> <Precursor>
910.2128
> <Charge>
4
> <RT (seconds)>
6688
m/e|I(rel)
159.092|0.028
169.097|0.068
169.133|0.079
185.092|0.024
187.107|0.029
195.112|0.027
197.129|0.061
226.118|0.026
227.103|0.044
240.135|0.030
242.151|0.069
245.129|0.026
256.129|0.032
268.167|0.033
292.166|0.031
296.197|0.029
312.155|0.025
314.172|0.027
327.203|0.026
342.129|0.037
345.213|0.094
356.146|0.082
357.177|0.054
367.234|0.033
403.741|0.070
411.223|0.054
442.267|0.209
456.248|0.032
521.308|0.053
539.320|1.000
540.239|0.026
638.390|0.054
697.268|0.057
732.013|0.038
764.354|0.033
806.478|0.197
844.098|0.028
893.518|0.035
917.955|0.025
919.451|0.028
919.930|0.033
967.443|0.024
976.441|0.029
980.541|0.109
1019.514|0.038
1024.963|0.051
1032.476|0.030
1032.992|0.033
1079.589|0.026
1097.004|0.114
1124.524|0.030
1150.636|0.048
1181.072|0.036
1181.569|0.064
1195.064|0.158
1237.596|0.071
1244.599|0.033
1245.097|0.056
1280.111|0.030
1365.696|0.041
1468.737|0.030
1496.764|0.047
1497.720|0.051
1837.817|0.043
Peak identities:
169.097	PA internal
169.133	PV-CO internal
185.092	SP internal
187.107	VS internal
195.112	PP internal
197.129	PV internal
227.103	EP internal
242.151	b2
256.129	SPA internal
268.167	PAV internal
292.166	PPP internal
296.197	PVV internal
327.203	y3-H2O
342.129	PDE internal
345.213	y3
356.146	EPE internal
357.177	b3
367.234	PVVA internal
403.741	y8(2+)
442.267	y4
456.248	b4
521.308	y5-H2O
539.320	y5
638.390	y6
697.268	PDEPEE internal
806.478	y8
893.518	y9
919.451	b15(2+)
980.541	y10
1019.514	b8
1032.476	b17(2+)
1097.004	b18(2+)
1150.636	y12
1195.064	b20(2+)
1237.596	b10
1244.599	b21(2+)
1245.097	b21(2+) isotope
1280.111	b22(2+)
1365.696	b11
1468.737	a12
1496.764	b12
Interpretation: LQDVFEMRFAKMPDEPEEPVVAVSSPAVPPPTK
Estimated probability: 99%
Theoretical neutral mass: 3636.8208 Da; Intensity explained: 81%; From protein: Bromodomain-containing protein 4 (BRD4, O60885); Species: Homo sapiens; Observed mass: 3636.822 Da

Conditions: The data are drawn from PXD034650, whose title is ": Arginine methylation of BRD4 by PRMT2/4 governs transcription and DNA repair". The sample originates from Homo sapiens. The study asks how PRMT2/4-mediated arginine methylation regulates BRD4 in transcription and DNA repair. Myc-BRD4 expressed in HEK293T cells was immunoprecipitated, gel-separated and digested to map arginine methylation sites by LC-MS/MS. Protease: trypsin. The peptide ions were fragmented by HCD; the mass spectrometer was Orbitrap Fusion Lumos.